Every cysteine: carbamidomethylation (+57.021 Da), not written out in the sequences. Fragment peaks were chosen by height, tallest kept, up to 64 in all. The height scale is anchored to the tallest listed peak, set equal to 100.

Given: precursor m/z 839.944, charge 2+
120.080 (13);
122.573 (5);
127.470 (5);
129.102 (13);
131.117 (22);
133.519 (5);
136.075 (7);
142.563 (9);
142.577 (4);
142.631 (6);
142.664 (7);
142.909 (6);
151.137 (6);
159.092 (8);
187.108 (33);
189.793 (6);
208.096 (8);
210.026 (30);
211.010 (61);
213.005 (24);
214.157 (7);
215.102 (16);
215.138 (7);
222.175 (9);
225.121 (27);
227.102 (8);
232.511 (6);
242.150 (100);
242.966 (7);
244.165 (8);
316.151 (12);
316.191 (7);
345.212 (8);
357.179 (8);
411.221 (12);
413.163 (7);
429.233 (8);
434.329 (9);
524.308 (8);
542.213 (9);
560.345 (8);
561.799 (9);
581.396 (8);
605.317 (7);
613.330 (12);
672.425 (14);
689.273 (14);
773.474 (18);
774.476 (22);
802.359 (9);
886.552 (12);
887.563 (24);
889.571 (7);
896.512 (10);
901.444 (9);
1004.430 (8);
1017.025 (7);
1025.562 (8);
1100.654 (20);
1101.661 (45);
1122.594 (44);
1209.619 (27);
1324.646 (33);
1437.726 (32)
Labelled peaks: 242.150 = b2 | 1122.594 = y10 | 1324.646 = y12 | 1437.726 = y13 | 1209.619 = y11 | 225.121 = b2-NH3 | 689.273 = internal PEDAEF | 120.080 = Imm-F | 316.151 = internal LDS | 896.512 = y8 | 561.799 = y10 2+ | 222.175 = y2 | 434.329 = y4 | 1025.562 = y9 | 581.396 = y5 | 357.179 = internal QLD | 605.317 = y11 2+ | 413.163 = internal PEDA | 214.157 = a2 | 151.137 = y1
Peptide: LQLDSPEDAEFIVAK(+4.03) [confident]
Modifications: a SILAC label on K15 | Chemical formula: C75H115[2H]4N17O26 | Share of listed intensity explained: 40% | Cleavages seen: 10 of 14 | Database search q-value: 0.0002 | From protein: 26S proteasome non-ATPase regulatory subunit 3 (PSMD3, O43242) | Measured neutral mass: 1677.873 Da | Order not fixed by the main ion series: L1-Q2, D8-E10, I12-V13

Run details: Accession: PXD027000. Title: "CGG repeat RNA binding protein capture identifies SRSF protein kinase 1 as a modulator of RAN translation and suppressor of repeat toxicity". The sample derives from Homo sapiens. Triplex SILAC HEK293T, PP7-tagged RNA baits captured with PCP-3xFLAG on M2 FLAG beads; on-bead DTT reduction and trypsin digestion; 50 cm PepMap C18 nano-LC, 180 min gradient; Orbitrap Fusion. Enzyme: trypsin. Instrument: Orbitrap Fusion; fragmentation: HCD.